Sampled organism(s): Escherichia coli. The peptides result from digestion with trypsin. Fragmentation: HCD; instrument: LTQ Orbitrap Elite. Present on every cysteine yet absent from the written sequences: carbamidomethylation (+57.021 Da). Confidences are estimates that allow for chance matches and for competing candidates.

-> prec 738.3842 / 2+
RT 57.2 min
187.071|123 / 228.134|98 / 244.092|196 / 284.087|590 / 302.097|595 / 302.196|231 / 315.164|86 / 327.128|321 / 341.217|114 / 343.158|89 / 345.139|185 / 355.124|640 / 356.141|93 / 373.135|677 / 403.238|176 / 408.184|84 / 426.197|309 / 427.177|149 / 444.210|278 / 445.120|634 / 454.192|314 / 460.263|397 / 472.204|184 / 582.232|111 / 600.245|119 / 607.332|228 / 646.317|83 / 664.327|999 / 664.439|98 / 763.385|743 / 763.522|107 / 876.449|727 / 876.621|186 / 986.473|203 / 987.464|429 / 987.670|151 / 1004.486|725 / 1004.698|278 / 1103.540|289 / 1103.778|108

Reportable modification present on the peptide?
Yes. To be listed: a heavy SILAC label on K14.

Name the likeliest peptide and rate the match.
EGDAVQLVGFGTFK(+8)
Assignment confidence: 99%

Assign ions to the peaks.
y2: 302.196
y3: 403.238
y4: 460.263
y5: 607.332
b2: 187.071
b3: 302.097
b4: 373.135
b5: 472.204
b3-H2O: 284.087
b4-H2O: 355.124
b5-H2O: 454.192
a4: 345.139
a5: 444.210
internal GDA: 244.092
internal VQL: 341.217
internal GDAV: 343.158